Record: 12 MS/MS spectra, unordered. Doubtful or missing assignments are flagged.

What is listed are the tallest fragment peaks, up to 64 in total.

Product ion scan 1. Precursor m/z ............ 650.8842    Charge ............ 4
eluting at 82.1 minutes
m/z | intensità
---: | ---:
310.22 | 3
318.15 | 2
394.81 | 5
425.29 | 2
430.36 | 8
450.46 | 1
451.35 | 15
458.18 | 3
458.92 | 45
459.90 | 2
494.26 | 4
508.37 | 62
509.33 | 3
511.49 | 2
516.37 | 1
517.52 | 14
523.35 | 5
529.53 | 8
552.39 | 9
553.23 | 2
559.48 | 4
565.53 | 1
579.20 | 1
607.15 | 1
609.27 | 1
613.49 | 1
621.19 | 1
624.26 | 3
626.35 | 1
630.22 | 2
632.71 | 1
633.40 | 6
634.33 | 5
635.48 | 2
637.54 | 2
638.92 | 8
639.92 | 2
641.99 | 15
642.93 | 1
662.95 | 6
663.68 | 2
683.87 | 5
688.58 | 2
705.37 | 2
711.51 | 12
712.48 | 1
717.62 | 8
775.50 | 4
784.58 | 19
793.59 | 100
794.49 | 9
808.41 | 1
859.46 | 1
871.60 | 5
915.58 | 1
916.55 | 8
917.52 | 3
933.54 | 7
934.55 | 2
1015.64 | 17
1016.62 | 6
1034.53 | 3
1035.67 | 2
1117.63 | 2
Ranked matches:
- (tmtpro)-VAAIEAGVPIVPGTDGPVTTK(tmtpro)	high, 90%
Error: -0.2 ppm
Bond coverage: 7 of 20
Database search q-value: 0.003
Assignments:
430.36,b6²⁺
451.35,y1
458.92,b7²⁺
508.37,b8²⁺
552.39,y2
553.23,y2 iso1
638.92,y10²⁺
662.95,b11²⁺
711.51,b12²⁺
784.58,y13-H2O²⁺
793.59,y13²⁺
871.60,y15²⁺
916.55,b7
917.52,b7 iso1
1015.64,b8
1016.62,b8 iso1

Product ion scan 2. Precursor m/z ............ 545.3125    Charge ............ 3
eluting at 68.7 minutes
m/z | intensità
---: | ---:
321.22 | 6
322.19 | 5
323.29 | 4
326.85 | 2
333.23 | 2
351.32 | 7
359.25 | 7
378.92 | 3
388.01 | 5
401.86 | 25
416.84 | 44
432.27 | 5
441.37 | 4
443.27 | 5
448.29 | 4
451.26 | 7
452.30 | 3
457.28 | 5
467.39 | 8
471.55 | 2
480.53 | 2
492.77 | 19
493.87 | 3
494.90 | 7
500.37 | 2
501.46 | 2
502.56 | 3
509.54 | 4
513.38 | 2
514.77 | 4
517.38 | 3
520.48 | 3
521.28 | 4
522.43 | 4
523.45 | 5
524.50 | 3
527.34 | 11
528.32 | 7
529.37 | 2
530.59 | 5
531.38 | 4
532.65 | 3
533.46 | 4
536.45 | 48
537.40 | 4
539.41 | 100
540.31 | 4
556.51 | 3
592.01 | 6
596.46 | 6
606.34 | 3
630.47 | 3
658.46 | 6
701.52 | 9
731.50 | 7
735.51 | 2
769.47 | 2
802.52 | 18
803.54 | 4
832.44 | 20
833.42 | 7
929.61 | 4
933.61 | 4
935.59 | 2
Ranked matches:
- (tmtpro)-IVLATPEYPNGR	very high, 99%
Error: -0.2 ppm
Bond coverage: 7 of 11
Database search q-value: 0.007
Assignments:
401.86,b5²⁺
416.84,y7²⁺
443.27,y4
517.38,b2
539.41,prec-H2O³⁺
606.34,y5
630.47,b3
701.52,b4
735.51,y6
802.52,b5
803.54,b5 iso1
832.44,y7
833.42,y7 iso1
933.61,y8

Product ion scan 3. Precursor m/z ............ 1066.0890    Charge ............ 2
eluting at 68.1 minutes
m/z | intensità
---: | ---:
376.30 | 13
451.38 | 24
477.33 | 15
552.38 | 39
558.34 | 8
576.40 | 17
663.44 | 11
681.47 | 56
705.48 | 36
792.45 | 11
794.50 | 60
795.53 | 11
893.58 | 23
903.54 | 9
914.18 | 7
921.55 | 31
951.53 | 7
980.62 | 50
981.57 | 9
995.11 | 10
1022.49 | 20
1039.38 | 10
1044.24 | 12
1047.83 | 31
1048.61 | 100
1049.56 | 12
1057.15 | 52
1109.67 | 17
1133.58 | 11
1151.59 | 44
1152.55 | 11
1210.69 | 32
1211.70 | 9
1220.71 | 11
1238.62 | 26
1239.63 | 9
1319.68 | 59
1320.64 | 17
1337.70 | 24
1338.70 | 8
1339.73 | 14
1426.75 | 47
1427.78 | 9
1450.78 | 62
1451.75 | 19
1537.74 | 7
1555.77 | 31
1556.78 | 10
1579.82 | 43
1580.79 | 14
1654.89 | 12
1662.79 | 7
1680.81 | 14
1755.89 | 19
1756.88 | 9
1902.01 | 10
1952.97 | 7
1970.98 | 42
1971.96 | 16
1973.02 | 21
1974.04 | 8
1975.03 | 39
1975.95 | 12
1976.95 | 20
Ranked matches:
- (tmtpro)-ATVESETESVLETK(tmtpro)	very high, 99%
Error: +3.8 ppm
Bond coverage: 13 of 13
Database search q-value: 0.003
Assignments:
376.30,b1
451.38,y1
477.33,b2
552.38,y2
558.34,b3-H2O
576.40,b3
663.44,y3-H2O
681.47,y3
705.48,b4
792.45,b5
794.50,y4
795.53,y4 iso1
893.58,y5
903.54,b6-H2O
921.55,b6
980.62,y6
981.57,y6 iso1
1022.49,b7
1057.15,prec-H2O²⁺
1109.67,y7
1133.58,b8-H2O
1151.59,b8
1152.55,b8 iso1
1210.69,y8
1211.70,y8 iso1
1238.62,b9
1239.63,b9 iso1
1319.68,b10-H2O
1320.64,b10-H2O iso1
1337.70,b10
1338.70,b10 iso1
1339.73,y9
1426.75,y10
1427.78,y10 iso1
1450.78,b11
1451.75,b11 iso1
1537.74,y11-H2O
1555.77,y11
1556.78,y11 iso1
1579.82,b12
1580.79,b12 iso1
1654.89,y12
1662.79,b13-H2O
1680.81,b13
1755.89,y13
1756.88,y13 iso1

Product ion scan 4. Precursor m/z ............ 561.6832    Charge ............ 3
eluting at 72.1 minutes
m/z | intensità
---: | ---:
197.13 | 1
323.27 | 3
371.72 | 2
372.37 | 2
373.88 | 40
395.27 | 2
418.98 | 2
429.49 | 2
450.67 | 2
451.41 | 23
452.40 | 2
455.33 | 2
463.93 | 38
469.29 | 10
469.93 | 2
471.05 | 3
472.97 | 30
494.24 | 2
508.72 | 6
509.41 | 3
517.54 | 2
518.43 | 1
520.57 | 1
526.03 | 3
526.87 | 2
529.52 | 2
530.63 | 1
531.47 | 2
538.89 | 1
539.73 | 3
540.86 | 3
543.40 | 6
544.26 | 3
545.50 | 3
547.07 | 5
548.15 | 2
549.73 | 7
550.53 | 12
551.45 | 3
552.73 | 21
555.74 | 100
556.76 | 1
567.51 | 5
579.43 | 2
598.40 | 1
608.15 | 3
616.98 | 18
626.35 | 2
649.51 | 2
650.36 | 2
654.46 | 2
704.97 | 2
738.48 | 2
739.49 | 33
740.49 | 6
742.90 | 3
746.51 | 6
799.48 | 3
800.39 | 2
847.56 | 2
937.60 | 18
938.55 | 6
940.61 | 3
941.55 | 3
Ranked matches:
- (tmtpro)-SYALPTPVVK(tmtpro)	very high, 99%
Error: +0.8 ppm
Bond coverage: 5 of 9
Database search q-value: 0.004
Assignments:
373.88,y4²⁺
451.41,y1
452.40,y1 iso1
463.93,y6-H2O²⁺
469.29,b6²⁺
472.97,y6²⁺
550.53,y2
551.45,y2 iso1
555.74,prec-H2O³⁺
567.51,b8²⁺
616.98,b9²⁺
626.35,b3
739.49,b4
740.49,b4 iso1
746.51,y4
937.60,b6
938.55,b6 iso1

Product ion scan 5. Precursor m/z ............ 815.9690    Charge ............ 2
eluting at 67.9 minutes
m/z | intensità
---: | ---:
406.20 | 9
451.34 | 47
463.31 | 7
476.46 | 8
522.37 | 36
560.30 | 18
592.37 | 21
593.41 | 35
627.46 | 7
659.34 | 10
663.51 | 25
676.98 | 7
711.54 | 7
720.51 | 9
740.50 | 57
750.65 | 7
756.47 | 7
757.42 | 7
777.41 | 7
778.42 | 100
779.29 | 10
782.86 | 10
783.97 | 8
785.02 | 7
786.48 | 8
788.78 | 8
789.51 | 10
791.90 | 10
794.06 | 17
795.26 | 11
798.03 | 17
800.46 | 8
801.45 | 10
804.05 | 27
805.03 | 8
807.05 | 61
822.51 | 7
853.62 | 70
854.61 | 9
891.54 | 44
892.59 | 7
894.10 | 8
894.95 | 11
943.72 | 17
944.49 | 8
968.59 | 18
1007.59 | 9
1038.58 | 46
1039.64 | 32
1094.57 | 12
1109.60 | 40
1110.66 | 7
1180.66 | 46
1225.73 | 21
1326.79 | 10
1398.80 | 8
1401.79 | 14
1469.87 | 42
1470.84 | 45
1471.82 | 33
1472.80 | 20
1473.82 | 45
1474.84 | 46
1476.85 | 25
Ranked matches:
- (tmtpro)-TGEADIFAAK(tmtpro)	very high, 99%
Error: +0.7 ppm
Bond coverage: 9 of 9
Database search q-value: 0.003
Assignments:
406.20,b1
451.34,y1
463.31,b2
522.37,y2
592.37,b3
593.41,y3
663.51,b4
740.50,y4
778.42,b5
779.29,b5 iso1
807.05,prec-H2O²⁺
853.62,y5
854.61,y5 iso1
891.54,b6
892.59,b6 iso1
968.59,y6
1038.58,b7
1039.64,y7
1109.60,b8
1110.66,b8 iso1
1180.66,b9
1225.73,y9

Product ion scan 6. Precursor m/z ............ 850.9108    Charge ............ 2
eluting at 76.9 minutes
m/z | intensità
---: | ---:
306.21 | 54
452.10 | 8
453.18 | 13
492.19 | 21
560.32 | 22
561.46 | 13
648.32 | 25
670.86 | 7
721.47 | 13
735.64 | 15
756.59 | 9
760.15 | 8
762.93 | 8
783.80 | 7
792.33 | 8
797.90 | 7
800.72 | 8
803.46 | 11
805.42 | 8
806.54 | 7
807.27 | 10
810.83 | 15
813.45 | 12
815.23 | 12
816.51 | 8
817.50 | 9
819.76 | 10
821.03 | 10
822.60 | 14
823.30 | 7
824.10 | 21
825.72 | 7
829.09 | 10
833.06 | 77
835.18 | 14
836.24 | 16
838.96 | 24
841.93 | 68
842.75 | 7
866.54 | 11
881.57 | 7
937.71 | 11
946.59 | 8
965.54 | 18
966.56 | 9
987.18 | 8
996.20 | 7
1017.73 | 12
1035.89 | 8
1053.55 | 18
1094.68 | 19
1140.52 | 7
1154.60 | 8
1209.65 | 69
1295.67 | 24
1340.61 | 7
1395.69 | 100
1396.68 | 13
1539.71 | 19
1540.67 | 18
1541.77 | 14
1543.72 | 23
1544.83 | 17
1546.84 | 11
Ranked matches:
- (tmtpro)-TLESMVEDADMR	very high, 99%
Error: -0.7 ppm
Bond coverage: 8 of 11
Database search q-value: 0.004
Assignments:
306.21,y2
492.19,y4
648.32,b3 or y11²⁺
735.64,b4
835.18,y7
841.93,prec-H2O²⁺
866.54,b5
965.54,b6
1053.55,y9
1094.68,b7
1209.65,b8
1295.67,y11
1395.69,b10
1396.68,b10 iso1

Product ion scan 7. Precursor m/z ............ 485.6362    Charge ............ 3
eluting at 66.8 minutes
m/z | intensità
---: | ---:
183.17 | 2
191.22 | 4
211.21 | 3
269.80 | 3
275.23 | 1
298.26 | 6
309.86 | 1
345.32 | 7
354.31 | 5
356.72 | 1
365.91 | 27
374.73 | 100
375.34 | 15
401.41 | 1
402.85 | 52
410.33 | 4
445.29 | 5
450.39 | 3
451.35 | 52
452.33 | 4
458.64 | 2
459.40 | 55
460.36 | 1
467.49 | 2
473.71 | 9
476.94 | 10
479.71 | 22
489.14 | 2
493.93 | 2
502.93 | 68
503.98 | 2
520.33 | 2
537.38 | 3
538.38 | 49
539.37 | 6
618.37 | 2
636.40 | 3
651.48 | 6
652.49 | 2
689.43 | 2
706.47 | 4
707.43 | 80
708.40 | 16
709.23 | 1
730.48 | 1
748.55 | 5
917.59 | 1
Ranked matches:
- (tmtpro)-LMSAPLSK(tmtpro)	very high, 99%
Error: +3.0 ppm
Bond coverage: 5 of 7
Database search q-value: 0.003
Assignments:
269.80,y2²⁺
345.32,b4-H2O²⁺
354.31,b4²⁺
365.91,y4-H2O²⁺
374.73,y4²⁺
402.85,b5²⁺
410.33,y5²⁺
450.39,b6-H2O²⁺
451.35,y1
452.33,y1 iso1
459.40,b6²⁺
479.71,prec-H2O³⁺
502.93,b7²⁺
538.38,y2
539.37,y2 iso1
636.40,b3
651.48,y3
652.49,y3 iso1
707.43,b4
708.40,b4 iso1
748.55,y4
917.59,b6

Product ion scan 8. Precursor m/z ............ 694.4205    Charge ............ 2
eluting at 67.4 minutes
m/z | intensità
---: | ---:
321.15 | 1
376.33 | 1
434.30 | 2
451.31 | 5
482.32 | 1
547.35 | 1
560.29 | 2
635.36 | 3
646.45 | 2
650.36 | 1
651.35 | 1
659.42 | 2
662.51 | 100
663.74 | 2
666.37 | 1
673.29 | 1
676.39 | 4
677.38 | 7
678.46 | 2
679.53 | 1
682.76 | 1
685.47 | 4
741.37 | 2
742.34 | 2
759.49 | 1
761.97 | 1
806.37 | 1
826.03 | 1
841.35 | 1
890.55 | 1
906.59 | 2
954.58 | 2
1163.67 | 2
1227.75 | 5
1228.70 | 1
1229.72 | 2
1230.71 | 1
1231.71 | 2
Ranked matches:
- (tmtpro)-ELVLM(ox)PLPR	high, 90%
Error: +2.5 ppm
Bond coverage: 3 of 8
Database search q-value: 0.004
Assignments:
434.30,b1
685.47,prec-H2O²⁺
741.37,b4-H2O
759.49,b4
906.59,b5
954.58,y8

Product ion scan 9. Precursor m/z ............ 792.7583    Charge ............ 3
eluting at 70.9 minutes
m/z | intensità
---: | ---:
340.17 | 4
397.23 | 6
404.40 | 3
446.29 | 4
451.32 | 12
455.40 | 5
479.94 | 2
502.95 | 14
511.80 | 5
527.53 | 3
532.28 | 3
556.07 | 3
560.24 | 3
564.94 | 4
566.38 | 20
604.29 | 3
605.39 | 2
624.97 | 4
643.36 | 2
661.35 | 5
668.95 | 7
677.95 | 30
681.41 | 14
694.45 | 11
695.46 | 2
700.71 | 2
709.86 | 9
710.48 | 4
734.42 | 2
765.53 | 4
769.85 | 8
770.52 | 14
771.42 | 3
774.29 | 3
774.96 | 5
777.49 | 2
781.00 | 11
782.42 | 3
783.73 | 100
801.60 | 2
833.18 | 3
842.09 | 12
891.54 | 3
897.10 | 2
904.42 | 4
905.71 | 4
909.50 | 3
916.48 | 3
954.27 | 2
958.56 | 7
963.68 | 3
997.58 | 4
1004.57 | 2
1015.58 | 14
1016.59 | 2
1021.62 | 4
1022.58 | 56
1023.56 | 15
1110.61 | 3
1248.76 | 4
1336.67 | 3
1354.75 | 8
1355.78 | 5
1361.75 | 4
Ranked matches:
- (tmtpro)-VAEGM(ox)TLPELGYTQDK(tmtpro)	very high, 99%
Error: -0.4 ppm
Bond coverage: 11 of 15
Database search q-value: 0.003
Assignments:
404.40,b1
451.32,y1
564.94,y7²⁺
566.38,y2
604.29,b3
624.97,b9²⁺
643.36,b4-H2O
661.35,b4
677.95,y9²⁺
681.41,b10²⁺
694.45,y3
695.46,y3 iso1
709.86,b11²⁺
734.42,y10²⁺
777.49,y4-H2O
842.09,b13²⁺
891.54,b6-H2O
909.50,b6
958.56,y5
963.68,b15²⁺
997.58,y6-H2O
1004.57,b7-H2O
1015.58,y6
1016.59,y6 iso1
1022.58,b7
1023.56,b7 iso1
1110.61,y7-H2O
1248.76,b9
1354.75,y9
1355.78,y9 iso1
1361.75,b10

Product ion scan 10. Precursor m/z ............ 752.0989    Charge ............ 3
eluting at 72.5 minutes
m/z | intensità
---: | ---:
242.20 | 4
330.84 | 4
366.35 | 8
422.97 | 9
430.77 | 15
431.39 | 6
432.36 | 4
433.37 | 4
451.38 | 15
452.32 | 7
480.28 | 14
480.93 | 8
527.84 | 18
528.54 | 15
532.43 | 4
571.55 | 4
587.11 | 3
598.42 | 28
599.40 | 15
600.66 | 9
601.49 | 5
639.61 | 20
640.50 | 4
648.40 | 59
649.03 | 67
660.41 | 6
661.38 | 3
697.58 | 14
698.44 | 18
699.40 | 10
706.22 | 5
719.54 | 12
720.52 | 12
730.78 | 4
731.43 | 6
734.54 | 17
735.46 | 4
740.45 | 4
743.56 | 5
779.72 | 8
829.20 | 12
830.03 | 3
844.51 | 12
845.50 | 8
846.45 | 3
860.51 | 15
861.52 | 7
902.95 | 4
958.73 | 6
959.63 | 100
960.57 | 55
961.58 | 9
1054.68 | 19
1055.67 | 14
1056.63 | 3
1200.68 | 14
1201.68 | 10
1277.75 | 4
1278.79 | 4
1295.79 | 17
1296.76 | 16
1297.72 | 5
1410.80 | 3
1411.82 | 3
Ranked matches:
- (tmtpro)-QVQAEVPGSPIFVM(ox)K(tmtpro)	very high, 99%
Error: +2.7 ppm
Bond coverage: 11 of 14
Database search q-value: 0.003
Assignments:
422.97,y4²⁺
430.77,b5²⁺
451.38,y1
480.28,b6²⁺
527.84,y6²⁺
532.43,b2
571.55,y7²⁺
598.42,y2
599.40,y2 iso1
639.61,y9-H2O²⁺
648.40,y9²⁺
660.41,b3
661.38,b3 iso1
697.58,y3
731.43,b4
779.72,b12²⁺
829.20,b13²⁺
844.51,y4
860.51,b5
861.52,b5 iso1
959.63,b6
960.57,b6 iso1
1054.68,y6
1055.67,y6 iso1
1200.68,b9
1201.68,b9 iso1
1277.75,y9-H2O
1278.79,y9-NH3
1295.79,y9
1296.76,y9 iso1
1410.80,b11
1411.82,b11 iso1

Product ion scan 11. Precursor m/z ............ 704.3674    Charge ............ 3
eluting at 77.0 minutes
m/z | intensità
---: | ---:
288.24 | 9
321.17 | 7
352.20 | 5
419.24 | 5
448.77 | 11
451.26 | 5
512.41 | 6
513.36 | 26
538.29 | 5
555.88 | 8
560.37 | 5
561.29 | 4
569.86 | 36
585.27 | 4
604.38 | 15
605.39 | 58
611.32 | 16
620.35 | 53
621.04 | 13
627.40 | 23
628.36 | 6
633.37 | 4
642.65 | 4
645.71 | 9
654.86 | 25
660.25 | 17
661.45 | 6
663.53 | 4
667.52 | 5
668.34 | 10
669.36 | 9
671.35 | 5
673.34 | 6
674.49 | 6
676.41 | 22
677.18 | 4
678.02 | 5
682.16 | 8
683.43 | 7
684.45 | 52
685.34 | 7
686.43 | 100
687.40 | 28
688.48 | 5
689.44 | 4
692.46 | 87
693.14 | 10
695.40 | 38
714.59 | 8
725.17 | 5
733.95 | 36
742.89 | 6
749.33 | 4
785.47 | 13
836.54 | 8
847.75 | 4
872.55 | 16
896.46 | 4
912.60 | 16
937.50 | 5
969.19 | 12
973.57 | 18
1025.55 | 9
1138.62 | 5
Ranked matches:
- (tmtpro)-TDDIM(ox)EITSTGPLEIR	very high, 99%
Error: +0.7 ppm
Bond coverage: 10 of 15
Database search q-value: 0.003
Assignments:
288.24,y2
448.77,b5²⁺
512.41,y4-H2O
513.36,y4-NH3 or b6²⁺
569.86,b7²⁺
611.32,b8-H2O²⁺
620.35,b8²⁺
627.40,y5
628.36,y5 iso1
654.86,b9-H2O²⁺
684.45,y6
685.34,y6 iso1
714.59,b10²⁺
733.95,b11-H2O²⁺
742.89,b11²⁺
749.33,b4
785.47,y7
872.55,y8
896.46,b5
912.60,b14²⁺
969.19,b15²⁺
973.57,y9
1025.55,b6
1138.62,b7

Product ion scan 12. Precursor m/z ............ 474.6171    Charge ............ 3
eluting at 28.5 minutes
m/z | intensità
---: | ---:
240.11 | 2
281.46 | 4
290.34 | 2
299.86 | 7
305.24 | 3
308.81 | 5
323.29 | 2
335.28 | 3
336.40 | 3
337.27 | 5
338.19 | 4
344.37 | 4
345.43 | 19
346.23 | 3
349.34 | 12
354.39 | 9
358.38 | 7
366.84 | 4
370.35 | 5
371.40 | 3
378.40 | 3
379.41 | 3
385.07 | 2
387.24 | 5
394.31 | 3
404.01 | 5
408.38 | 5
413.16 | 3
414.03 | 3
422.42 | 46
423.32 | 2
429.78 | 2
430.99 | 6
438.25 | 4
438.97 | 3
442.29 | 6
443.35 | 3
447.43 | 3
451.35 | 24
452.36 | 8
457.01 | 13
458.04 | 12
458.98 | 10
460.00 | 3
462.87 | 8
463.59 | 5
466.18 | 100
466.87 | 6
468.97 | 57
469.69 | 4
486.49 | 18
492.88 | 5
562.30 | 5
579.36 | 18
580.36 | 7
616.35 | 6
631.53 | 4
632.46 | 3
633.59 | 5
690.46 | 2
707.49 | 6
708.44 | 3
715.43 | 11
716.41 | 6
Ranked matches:
- (tmtpro)-HSSVQQK(tmtpro)	moderate, 80%
Assignments:
349.34,b4-H2O²⁺
354.39,y3²⁺
422.42,b5²⁺
442.29,b1
451.35,y1
452.36,y1 iso1
468.97,prec-H2O³⁺
486.49,b6²⁺
579.36,y2
580.36,y2 iso1
616.35,b3
707.49,y3
708.44,y3 iso1
715.43,b4
716.41,b4 iso1

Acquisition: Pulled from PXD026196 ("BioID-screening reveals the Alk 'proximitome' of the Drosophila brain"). This one is from Drosophila melanogaster. The study maps proteins in proximity to the receptor tyrosine kinase Alk in the Drosophila larval brain by in vivo proximity labelling with BirA*, TurboID and miniTurbo fused to endogenous Alk via CRISPR/Cas9 knock-in. Biotinylated proteins were enriched on streptavidin and quantified by multiplexed TMTpro LC-MS/MS against control brains. The sample: material: larval brain; extract: streptavidin pull-down of biotinylated proteins. Digest: trypsin. The peptide ions were fragmented by CID; the mass spectrometer was Orbitrap Fusion Lumos. Fragment tolerance: 0.5 m/z.